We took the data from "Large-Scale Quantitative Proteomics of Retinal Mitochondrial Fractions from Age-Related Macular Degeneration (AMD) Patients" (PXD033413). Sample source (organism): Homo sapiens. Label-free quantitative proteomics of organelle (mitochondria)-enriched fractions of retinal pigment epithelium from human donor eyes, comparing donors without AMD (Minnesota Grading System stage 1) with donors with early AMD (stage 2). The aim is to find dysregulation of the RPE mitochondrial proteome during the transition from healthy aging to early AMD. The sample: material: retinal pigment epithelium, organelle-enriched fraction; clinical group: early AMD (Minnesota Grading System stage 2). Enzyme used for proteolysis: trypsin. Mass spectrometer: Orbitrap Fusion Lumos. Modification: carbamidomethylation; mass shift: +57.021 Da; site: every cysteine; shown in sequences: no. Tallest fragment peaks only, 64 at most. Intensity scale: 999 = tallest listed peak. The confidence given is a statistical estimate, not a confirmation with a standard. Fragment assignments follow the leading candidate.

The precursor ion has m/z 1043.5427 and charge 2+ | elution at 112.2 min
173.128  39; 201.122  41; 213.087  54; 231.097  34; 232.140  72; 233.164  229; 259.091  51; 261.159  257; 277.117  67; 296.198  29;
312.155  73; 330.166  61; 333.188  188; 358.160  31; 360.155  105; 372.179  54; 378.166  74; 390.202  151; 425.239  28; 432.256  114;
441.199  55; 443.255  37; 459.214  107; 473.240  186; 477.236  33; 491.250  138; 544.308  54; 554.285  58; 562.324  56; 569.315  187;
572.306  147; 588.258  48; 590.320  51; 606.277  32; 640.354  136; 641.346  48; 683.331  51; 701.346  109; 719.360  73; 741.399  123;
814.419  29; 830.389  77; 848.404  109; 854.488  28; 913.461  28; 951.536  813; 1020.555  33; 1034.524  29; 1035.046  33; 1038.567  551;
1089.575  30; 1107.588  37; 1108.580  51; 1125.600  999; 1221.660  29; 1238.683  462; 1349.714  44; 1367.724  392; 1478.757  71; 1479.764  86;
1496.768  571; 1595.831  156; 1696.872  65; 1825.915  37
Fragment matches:
232.140: y2
333.188: y3
432.256: y4
569.315: y5
640.354: y6
741.399: y7
854.488: y8
951.536: y9
1038.567: y10
1125.600: y11
1238.683: y12
1367.724: y13
1496.768: y14
1595.831: y15
1696.872: y16
1825.915: y17
913.461: y17^2+
261.159: b2
390.202: b3
491.250: b4
590.320: b5
719.360: b6
848.404: b7
1020.555: y10-H2O
1107.588: y11-H2O
1108.580: y11-NH3
1221.660: y12-NH3
1349.714: y13-H2O
1478.757: y14-H2O
473.240: b4-H2O
572.306: b5-H2O
701.346: b6-H2O
830.389: b7-H2O
233.164: a2
562.324: a5
173.128: internal-TV-CO
201.122: internal-TV
213.087: internal-ET-H2O
231.097: internal-ET
259.091: internal-EE
277.117: internal-FE
312.155: internal-ETV-H2O
330.166: internal-ETV
358.160: internal-VEE
360.155: internal-FET-H2O
372.179: internal-EEL
378.166: internal-FET
477.236: internal-FETV
1479.764: y14-H2O isotope
Ranking:
1) LFETVEELSSPLTAHVTGR (0.99)
Matched intensity: 92%
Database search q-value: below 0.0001
From protein: Retinoid isomerohydrolase (RPE65, Q16518)
Organism: Homo sapiens